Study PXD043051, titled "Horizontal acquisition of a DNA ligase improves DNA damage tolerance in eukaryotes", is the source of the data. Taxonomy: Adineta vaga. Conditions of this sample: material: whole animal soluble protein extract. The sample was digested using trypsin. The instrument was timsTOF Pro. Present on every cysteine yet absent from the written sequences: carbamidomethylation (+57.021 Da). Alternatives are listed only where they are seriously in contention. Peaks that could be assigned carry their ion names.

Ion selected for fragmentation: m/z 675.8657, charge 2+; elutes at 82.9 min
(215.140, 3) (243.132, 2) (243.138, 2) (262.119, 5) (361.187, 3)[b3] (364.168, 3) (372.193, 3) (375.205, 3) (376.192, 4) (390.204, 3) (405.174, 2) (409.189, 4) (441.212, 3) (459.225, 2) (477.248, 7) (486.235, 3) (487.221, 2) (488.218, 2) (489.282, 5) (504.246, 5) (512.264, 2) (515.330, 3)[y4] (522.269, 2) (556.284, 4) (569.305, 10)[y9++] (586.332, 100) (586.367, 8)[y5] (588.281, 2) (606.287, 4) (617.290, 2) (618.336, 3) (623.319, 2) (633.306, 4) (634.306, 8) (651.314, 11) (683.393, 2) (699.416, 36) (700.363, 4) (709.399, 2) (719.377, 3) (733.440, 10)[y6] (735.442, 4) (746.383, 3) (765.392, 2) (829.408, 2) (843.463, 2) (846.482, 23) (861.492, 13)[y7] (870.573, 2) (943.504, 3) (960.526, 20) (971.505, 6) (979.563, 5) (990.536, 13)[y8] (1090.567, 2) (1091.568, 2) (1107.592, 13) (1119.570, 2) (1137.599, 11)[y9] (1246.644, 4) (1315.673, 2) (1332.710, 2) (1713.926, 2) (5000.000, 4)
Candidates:
#1 NVFEQFAQLVR - 98%
Mods: none; Formula: C62H95N17O17; Monoisotopic mass: 1349.7092 Da; Precursor error: +5.7 ppm; Intensity explained: 17%; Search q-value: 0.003; Residues the ladder does not order: N1-V2, Q8-R11
Likely also present: ELFNFLPLSNR (2+), giving 243.132 b2; 376.192 y3; 390.204 b3; 504.246 b4; 586.332 y5; 651.314 b5; 699.416 y6; 846.482 y7; 960.526 y8; 1107.592 y9